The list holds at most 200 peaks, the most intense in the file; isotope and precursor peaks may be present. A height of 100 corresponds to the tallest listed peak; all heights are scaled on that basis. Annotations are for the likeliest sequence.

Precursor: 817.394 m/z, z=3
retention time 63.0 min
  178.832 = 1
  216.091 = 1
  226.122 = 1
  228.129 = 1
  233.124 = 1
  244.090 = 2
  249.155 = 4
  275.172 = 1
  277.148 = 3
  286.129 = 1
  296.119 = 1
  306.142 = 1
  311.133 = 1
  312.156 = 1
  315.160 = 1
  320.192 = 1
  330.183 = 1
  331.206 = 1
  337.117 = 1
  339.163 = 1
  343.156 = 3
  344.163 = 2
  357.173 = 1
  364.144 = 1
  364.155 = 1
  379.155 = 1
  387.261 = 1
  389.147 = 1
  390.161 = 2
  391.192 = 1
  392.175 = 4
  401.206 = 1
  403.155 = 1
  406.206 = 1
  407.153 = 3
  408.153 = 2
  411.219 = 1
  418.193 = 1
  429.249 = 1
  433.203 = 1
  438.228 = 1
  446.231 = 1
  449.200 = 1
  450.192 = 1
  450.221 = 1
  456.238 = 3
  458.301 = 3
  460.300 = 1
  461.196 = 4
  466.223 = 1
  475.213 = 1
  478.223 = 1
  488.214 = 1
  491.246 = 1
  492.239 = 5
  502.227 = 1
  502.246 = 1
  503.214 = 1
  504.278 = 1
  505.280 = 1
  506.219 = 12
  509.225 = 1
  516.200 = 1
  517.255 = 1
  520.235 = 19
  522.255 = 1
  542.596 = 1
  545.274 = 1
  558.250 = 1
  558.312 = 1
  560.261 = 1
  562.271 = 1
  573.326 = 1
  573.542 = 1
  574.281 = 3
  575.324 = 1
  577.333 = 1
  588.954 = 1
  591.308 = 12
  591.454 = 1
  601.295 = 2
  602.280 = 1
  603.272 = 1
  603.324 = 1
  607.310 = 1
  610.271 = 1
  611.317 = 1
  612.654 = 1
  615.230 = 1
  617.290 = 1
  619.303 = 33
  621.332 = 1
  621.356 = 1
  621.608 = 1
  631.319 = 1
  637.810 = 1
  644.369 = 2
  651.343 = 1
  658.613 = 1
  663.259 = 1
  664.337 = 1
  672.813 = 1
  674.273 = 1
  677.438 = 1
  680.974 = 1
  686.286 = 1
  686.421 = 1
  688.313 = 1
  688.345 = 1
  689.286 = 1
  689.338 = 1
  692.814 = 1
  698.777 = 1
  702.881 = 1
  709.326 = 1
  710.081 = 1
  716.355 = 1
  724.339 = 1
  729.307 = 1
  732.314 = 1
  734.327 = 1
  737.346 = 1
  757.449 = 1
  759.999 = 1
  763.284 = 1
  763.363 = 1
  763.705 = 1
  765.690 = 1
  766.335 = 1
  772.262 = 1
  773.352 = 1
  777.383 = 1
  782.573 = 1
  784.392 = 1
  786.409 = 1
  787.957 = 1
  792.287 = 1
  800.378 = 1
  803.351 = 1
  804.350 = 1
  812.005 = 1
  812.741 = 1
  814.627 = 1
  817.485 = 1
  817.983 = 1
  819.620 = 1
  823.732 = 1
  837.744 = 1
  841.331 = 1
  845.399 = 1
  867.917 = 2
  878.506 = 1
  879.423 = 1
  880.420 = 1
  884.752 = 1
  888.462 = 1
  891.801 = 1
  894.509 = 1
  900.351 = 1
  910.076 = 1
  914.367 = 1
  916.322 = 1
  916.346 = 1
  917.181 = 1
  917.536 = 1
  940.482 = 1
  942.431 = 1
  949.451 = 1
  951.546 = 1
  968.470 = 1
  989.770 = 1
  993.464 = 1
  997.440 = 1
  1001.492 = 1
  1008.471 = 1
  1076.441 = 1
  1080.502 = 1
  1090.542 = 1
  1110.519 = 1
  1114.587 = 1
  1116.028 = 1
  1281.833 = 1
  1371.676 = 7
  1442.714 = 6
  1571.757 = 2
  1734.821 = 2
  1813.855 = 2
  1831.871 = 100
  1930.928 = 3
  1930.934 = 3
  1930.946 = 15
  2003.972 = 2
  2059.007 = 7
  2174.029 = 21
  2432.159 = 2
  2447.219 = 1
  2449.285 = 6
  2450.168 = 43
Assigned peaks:
mz,ion
458.301,y4
573.326,y5
644.369,y6
757.449,y7
894.509,y8
951.546,y9
1114.587,y10
637.810,y11++
1371.676,y12
1442.714,y13
1571.757,y14
1734.821,y15
867.917,y15++
1831.871,y16
1930.946,y17
1001.492,y18++
2059.007,y19
2174.029,y20
277.148,b2
392.175,b3
449.200,b4
520.235,b5
619.303,b6
716.355,b7
879.423,b8
1008.471,b9
777.383,y14-H2O++
1813.855,y16-H2O
502.227,b5-H2O
601.295,b6-H2O
249.155,a2
492.239,a5
591.308,a6
2450.168,p
244.090,int(DGA)
357.173,int(IDGA)
390.161,int(PYE)
558.250,int(PYEAP)
615.230,int(PC[Carbamidomethyl]YGH)
880.420,b8 M+1
Peptide call: YIDGAVPYEAPC[Carbamidomethyl]YGHLADAVIR (confident)
Modified residues: carbamidomethylation on C12; Elemental formula: C111H164N28O33S; Calculated mass: 2449.1736 Da; Intensity explained: 77%; Bonds covered: 17 of 21; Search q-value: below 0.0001; Neutral mass: 2449.160 Da; Stretches of unproven order: Y1-I2, A19-R22

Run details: Digestion: trypsin.